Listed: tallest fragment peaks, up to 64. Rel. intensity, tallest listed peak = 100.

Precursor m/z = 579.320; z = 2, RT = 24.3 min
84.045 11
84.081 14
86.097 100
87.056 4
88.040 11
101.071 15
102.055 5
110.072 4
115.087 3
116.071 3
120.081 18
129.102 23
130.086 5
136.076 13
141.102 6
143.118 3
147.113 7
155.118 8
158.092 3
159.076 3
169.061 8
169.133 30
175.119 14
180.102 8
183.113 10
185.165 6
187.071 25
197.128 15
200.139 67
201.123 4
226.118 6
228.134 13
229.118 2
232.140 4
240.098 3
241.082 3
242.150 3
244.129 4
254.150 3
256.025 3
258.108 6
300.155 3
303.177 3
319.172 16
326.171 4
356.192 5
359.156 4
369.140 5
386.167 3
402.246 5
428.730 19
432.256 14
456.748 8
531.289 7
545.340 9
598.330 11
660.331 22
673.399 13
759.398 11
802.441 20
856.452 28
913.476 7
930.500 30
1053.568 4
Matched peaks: immonium E-H2O at 84.045 | immonium L/I at 86.097 | a1 at 87.056 | immonium Q at 101.071 | immonium E at 102.055 | y1-NH3 at 158.092 | y1 at 175.119 | internal-IS-H2O at 183.113 | a2 at 200.139 | internal-IS at 201.123 | b2 at 228.134 | y2 at 232.140 | internal-QE-H2O at 240.098 | internal-IQ at 242.150 | internal-QE at 258.108 | y3 at 319.172 | b3 at 356.192 | internal-QEQ at 386.167 | y4 at 432.256 | y8-H2O^2 at 456.748 | y5 at 545.340 | y6 at 673.399 | y7 at 802.441 | y8-NH3 at 913.476 | y8 at 930.500
Possible identities: {"NIQEQIISGR": "99%"}
Molecular formula: C48H84N16O17; Matched intensity: 52%; Bonds covered: 8 of 9; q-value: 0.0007; From protein: Elongation factor G (fusA, A3DIZ9)

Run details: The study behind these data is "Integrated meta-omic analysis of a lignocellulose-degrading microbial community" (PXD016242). Recorded for this sample: organism: SEM1b microbial consortium (Ruminiclostridium thermocellum, Coprothermobacter proteolyticus, Methanothermobacter thermautotrophicus and others); material: cells from culture; medium: spruce cellulose medium; time: 23 h. Protease used: trypsin. MS instrument: Q Exactive | fragmentation: HCD.